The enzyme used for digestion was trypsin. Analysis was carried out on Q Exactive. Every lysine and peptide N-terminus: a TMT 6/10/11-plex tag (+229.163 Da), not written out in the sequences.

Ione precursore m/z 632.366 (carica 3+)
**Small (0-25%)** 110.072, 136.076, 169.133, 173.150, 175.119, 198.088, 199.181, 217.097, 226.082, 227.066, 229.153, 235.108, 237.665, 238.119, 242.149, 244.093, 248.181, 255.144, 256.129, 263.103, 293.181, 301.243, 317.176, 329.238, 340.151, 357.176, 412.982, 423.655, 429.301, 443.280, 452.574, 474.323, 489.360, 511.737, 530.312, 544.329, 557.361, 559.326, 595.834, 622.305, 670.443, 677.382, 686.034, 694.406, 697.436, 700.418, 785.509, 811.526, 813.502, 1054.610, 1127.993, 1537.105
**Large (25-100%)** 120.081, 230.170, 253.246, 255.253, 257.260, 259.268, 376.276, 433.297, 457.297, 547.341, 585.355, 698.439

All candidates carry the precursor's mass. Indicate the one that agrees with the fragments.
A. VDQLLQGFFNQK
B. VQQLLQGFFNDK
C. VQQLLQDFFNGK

Candidate C: VQQLLQDFFNGK.

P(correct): 0.99
Marked peaks: 120.081 (immonium F); 230.170 (whole tag); 235.108 (DF-CO internal); 242.149 (QL internal); 244.093 (QD internal); 263.103 (DF internal); 301.243 (a1); 329.238 (b1); 357.176 (LQD internal); 376.276 (y1); 429.301 (a2); 433.297 (y2); 457.297 (b2); 530.312 (y3-NH3); 547.341 (y3); 557.361 (a3); 585.355 (b3); 670.443 (a4); 677.382 (y4-NH3); 694.406 (y4); 698.439 (b4); 811.526 (b5); 1054.610 (b7)